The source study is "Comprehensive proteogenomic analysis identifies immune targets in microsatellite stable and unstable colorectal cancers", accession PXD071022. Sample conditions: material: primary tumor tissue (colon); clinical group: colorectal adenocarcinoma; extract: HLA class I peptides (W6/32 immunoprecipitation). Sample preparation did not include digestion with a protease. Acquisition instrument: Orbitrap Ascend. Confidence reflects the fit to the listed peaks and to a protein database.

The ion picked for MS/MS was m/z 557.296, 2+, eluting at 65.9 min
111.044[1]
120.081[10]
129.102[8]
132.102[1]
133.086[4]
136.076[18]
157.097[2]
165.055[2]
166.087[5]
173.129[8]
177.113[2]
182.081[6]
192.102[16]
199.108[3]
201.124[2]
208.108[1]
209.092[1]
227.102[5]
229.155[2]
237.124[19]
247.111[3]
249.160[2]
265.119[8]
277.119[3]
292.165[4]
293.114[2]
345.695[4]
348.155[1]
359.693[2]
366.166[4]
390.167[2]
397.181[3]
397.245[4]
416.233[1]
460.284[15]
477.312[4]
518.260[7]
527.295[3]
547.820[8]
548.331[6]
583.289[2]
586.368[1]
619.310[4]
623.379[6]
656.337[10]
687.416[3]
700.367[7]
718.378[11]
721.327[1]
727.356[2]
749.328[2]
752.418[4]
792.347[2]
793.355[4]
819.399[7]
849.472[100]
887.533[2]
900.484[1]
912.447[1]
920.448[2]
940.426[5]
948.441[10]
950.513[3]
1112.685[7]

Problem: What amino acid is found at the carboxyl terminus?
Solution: L/I, leucine or isoleucine.

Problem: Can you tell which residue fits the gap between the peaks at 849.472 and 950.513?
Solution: Gap: 101.041 | Match: threonine (T) | Residue mass: 101.048

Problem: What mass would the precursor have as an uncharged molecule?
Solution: Evaluating 2 × (m/z − 1.00728) gives 1112.577 Da.

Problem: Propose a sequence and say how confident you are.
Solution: YTPEYKTVL, probability 0.99

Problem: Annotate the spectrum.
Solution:
y1	132.102
y5	623.379
y6	752.418
y7	849.472
y8	950.513
b2	265.119
y7-H2O^2	416.233
b2-H2O	247.111
a2	237.124
internal TV-CO	173.129
internal TP	199.108
internal TV	201.124
internal PE-H2O	209.092
internal PE	227.102
internal YK	292.165
internal EY	293.114
internal PEY	390.167
internal PEYK	518.260
internal PEYKT	619.310
internal PEYKTV	718.378
imm Y	136.076

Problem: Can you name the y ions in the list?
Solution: y1, y5, y6, y7 and y8.

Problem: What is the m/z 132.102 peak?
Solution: m/z 132.102 represents y1, namely the last residue (L), charge 1+.

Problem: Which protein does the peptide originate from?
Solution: Mucin-17 (MUC17, Q685J3), residues 4257 to 4265.

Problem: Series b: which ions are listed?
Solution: b2.